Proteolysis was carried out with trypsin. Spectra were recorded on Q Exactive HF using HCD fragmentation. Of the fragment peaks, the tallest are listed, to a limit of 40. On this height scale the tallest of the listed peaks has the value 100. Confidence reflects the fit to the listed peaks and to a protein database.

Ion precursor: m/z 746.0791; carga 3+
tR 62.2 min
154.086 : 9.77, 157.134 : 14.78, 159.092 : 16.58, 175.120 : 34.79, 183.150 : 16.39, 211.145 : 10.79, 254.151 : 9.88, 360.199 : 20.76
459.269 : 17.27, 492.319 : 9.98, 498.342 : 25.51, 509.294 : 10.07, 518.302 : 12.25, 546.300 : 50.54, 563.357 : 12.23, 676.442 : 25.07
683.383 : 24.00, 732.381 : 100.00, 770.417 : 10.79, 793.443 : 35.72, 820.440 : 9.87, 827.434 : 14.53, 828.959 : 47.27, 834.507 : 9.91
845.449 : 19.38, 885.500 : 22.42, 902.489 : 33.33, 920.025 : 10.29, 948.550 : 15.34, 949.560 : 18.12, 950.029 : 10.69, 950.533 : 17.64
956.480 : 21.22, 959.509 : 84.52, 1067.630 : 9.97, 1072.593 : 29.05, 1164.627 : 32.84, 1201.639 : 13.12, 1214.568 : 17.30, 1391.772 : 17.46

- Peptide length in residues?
  The peptide is 21 residues long.

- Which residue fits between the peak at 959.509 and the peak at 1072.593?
  That is a gap of 113.084, so it matches leucine or isoleucine (L/I) (residue mass 113.084).

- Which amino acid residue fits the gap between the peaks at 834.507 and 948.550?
  The residue matching the gap of 114.043 is asparagine (N), residue mass 114.043.

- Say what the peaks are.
  * 175.120 = y1 +R
* 360.199 = y3 +GQ
* 459.269 = y4 +V
* 546.300 = y5 +S
* 732.381 = y6 +W
* 902.489 = y8 +GI
* 959.509 = y9 +G
* 1072.593 = y10 +L
* 1201.639 = y11 +E
* 211.145 = b2 +IP
* 492.319 = b5 +PAI
* 676.442 = b6 +K(+56.03)
* 834.507 = b8 +SA
* 948.550 = b9 +N
* 518.302 = b10++ +S
* 1164.627 = b11 +E
* 509.294 = b10-H2O++
* 183.150 = a2
* 563.357 = PPAIK(+56.03) internal
* 159.092 = W immonium
* 949.560 = b9 M+1

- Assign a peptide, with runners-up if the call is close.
  IPPAIK(+56.03)SANSELGGIWSVGQR
Match probability: 85%

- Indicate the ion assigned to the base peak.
  m/z 732.381 represents y6, namely the last 6 residues (WSVGQR), charge 1+.